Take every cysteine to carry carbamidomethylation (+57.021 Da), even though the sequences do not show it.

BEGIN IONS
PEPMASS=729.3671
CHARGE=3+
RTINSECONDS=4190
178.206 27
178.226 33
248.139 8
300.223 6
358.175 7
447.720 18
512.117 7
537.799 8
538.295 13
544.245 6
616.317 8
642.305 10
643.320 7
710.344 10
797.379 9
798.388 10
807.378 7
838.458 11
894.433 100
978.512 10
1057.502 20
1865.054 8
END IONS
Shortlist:
  QFVADVK(gg)NLYPSSSPYTR | weak, 60%
Measured neutral mass: 2185.079 Da
Fragment annotation: a2 (248.139) | b3-NH3 (358.175) | y8++ (447.720) | b5-NH3 (544.245) | y6 (710.344) | y7 (797.379) | y8 (894.433) | y9 (1057.502)

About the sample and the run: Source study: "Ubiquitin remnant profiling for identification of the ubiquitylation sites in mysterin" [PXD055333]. The sample analysed here came from Homo sapiens. Experimental condition: strain: HEK293T; material: cells; genotype: mysterin wild type overexpression; extract: K-ε-GG ubiquitin remnant peptide enrichment. The proteins underwent trypsin digestion. Fragmentation by HCD; spectra measured on Orbitrap Fusion Lumos.